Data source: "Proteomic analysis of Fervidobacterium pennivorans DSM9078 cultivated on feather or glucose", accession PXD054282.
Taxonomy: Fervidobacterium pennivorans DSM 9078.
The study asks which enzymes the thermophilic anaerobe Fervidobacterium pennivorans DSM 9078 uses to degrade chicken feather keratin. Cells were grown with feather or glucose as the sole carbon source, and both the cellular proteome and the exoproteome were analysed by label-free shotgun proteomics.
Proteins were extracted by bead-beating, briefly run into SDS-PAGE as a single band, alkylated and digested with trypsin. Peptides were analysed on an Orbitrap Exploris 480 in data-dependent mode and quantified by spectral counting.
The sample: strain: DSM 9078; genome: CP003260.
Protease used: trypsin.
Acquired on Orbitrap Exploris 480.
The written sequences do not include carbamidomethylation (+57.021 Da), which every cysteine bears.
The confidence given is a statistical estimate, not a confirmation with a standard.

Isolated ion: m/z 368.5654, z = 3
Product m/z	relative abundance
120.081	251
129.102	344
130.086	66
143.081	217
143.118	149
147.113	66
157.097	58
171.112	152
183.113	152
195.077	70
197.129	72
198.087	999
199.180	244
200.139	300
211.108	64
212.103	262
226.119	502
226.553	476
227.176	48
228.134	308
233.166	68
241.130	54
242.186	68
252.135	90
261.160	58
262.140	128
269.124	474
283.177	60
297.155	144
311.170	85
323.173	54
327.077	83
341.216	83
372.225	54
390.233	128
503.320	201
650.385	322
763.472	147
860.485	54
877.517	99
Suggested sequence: LLNLFLKDK, 99%
Mods: none | Formula: C53H90N12O13 | Monoisotopic mass: 1102.6750 Da | Precursor mass error: -0.6 ppm | Explained intensity: 31% | Bond coverage: 7 of 8 | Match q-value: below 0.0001 | Taxon: Fervidobacterium pennivorans
Matched peaks:
  147.113 y1
  262.140 y2
  390.233 y3
  503.320 y4
  650.385 y5
  763.472 y6
  877.517 y7
  227.176 b2
  341.216 b3
  129.102 y1-18
  130.086 y1-17
  372.225 y3-18
  860.485 y7-17
  199.180 a2
  120.081 Imm-F